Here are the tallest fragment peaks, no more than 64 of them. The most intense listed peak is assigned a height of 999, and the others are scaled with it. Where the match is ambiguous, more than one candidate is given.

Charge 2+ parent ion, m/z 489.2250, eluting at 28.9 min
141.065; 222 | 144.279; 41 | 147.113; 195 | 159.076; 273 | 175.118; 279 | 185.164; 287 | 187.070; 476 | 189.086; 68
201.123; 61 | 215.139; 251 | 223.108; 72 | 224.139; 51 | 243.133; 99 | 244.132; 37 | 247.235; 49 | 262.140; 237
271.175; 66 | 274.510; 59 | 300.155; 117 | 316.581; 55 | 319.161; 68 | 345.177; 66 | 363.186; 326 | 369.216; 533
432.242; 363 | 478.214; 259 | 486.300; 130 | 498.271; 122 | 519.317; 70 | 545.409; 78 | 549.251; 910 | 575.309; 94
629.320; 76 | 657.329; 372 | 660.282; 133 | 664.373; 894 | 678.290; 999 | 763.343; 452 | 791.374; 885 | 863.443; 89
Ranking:
- GELEADTDK, probability 0.99
Chemical formula: C39H64N10O19 | Theoretical neutral mass: 976.4349 Da | Precursor mass error: +0.5 ppm | Share of listed intensity explained: 53% | Bond coverage: 7 of 8 | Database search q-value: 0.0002
Fragment matches:
141.065; 222 = unassigned | 144.279; 41 = unassigned | 147.113; 195 = y1 | 159.076; 273 = a2 | 175.118; 279 = unassigned | 185.164; 287 = unassigned | 187.070; 476 = b2 | 189.086; 68 = unassigned
201.123; 61 = unassigned | 215.139; 251 = int(EL-CO) | 223.108; 72 = unassigned | 224.139; 51 = unassigned | 243.133; 99 = int(EL) | 244.132; 37 = y2-H2O | 247.235; 49 = unassigned | 262.140; 237 = y2
271.175; 66 = unassigned | 274.510; 59 = unassigned | 300.155; 117 = b3 | 316.581; 55 = unassigned | 319.161; 68 = unassigned | 345.177; 66 = y3-H2O | 363.186; 326 = y3 | 369.216; 533 = unassigned
432.242; 363 = unassigned | 478.214; 259 = y4 | 486.300; 130 = unassigned | 498.271; 122 = unassigned | 519.317; 70 = unassigned | 545.409; 78 = unassigned | 549.251; 910 = y5 | 575.309; 94 = unassigned
629.320; 76 = unassigned | 657.329; 372 = unassigned | 660.282; 133 = y6-H2O | 664.373; 894 = unassigned | 678.290; 999 = y6 | 763.343; 452 = unassigned | 791.374; 885 = y7 | 863.443; 89 = unassigned

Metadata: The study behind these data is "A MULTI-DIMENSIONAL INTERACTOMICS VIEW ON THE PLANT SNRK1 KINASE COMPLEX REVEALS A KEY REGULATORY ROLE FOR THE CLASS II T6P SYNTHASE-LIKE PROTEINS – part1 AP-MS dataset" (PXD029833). The sample under study is from Arabidopsis thaliana. The proteins were cleaved with trypsin.